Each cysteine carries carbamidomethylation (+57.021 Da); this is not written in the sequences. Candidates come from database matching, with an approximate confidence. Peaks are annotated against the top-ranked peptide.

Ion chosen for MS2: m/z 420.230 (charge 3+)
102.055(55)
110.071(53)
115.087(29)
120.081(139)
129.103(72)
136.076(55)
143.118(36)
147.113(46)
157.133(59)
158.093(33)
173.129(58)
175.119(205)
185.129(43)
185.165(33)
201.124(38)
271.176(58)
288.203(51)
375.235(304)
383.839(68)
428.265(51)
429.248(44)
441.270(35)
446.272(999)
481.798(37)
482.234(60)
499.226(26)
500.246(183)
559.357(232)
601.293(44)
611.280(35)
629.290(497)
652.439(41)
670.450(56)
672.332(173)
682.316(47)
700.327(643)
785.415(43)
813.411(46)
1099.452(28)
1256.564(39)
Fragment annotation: 175.12: y1, 288.20: y2, 375.24: y3, 446.27: y4, 559.36: y5, 500.25: b4, 629.29: b5, 700.33: b6, 813.41: b7, 158.09: y1-NH3, 271.18: y2-NH3, 428.27: y4-H2O, 429.25: y4-NH3, 482.23: b4-H2O, 611.28: b5-H2O, 682.32: b6-H2O, 102.06: a1, 601.29: a5, 672.33: a6, 785.42: a7, 157.13: internal AI-CO, 173.13: internal SL-CO, 185.13: internal AI, 201.12: internal SL
Best hit: ERVDEAIASLR
ID confidence: almost certain, 99%
Chemical formula: C52H91N17O19 | Calculated monoisotopic mass: 1257.6677 Da | Backbone bonds with an ion: 7 of 10 | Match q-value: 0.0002 | From protein: Vacuolar protein sorting-associated protein 17 (SMACR_07366, A0A8S8ZS11) | Position in protein: 465-475 | Protein's organism: Sordaria macrospora | Observed mass: 1257.668 Da

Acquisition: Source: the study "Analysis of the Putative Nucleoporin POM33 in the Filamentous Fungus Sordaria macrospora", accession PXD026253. Biological source: Sordaria macrospora. The study asks which proteins interact with the putative nucleoporin POM33 in Sordaria macrospora, and whether it anchors the STRIPAK complex. TagRFP-T pulldowns from a POM33-TagRFP-T complemented deletion strain were compared with a free TagRFP-T control strain, with three biological replicates in two independent experiments, followed by label-free quantification. Conditions of this sample: material: mycelium; medium: biomalt maize medium (BMM), liquid; time: 3 days growth; extract: anti-TagRFP-T pulldown, in-gel tryptic digest. The peptides come from proteins digested with trypsin. Acquired on Q Exactive HF. Peaks come from MaxQuant's processed lists, in which most multiply charged fragments are given as 1+.